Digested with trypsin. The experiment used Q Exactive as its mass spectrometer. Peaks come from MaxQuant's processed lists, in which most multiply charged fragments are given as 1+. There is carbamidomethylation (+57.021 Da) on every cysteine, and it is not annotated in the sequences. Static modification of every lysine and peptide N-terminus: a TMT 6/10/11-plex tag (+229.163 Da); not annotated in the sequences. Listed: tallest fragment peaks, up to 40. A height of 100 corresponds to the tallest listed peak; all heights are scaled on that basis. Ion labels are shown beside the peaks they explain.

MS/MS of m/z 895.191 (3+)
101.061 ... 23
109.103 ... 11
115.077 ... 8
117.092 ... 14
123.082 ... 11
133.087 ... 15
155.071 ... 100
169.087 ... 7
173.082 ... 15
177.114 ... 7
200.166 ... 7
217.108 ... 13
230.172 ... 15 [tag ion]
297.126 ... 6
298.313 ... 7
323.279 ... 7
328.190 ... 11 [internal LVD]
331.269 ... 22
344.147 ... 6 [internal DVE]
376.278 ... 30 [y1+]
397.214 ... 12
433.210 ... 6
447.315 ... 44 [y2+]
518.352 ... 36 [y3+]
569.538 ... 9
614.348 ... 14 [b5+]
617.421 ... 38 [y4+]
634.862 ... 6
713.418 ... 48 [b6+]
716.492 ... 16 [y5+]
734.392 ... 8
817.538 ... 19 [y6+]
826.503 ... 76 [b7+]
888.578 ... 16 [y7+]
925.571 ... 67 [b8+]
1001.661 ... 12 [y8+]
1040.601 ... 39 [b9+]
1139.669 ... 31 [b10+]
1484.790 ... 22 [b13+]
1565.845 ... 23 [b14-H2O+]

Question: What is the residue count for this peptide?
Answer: It has 23 residues.

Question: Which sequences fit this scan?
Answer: QAGGAVLVDVEDTVVLATVVAAK [very strong, 99%]